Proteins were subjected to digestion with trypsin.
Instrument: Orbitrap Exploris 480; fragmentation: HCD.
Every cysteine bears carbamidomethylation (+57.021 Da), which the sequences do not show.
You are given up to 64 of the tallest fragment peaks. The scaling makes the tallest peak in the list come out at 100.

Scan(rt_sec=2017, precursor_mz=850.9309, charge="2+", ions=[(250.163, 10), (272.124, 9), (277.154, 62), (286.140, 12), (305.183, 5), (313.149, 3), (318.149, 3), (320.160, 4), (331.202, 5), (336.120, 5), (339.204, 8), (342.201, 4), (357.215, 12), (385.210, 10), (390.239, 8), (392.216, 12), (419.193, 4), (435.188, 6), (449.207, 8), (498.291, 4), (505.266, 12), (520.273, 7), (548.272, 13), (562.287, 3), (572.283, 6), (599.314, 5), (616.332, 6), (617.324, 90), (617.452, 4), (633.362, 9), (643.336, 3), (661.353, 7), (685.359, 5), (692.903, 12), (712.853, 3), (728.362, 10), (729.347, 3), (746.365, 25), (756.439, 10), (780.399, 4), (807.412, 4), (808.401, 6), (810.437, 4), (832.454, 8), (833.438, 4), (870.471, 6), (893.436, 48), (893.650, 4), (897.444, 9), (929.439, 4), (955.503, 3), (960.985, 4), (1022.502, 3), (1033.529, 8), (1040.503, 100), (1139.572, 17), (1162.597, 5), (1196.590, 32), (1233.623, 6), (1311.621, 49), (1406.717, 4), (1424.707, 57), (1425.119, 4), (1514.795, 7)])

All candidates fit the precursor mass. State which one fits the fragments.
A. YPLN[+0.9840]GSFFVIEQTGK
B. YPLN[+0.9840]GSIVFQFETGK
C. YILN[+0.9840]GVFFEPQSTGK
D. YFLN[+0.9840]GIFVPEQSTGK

Best fit: C
Totals of matched b and y ions: 3 for A, 3 for B, 17 for C and 6 for D.

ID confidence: high, 99%
Assignments:
1040.503 → y9
617.324 → y6
277.154 → b2
1424.707 → y13
1311.621 → y12
893.436 → y8
1196.590 → y11
746.365 → y7
1139.572 → y10
392.216 → y4
286.140 → int(LN[+0.9840]G)
505.266 → b4
385.210 → int(LN[+0.9840]GV)
728.362 → y7-18
633.362 → a6
272.124 → int(N[+0.9840]GV)
390.239 → b3
661.353 → b6
520.273 → y5
599.314 → y6-18
305.183 → y3
419.193 → int(N[+0.9840]GVF)
342.201 → int(ILN[+0.9840])
562.287 → b5
712.853 → y13(2+)
729.347 → y7-17
1022.502 → y9-18
313.149 → int(PQS)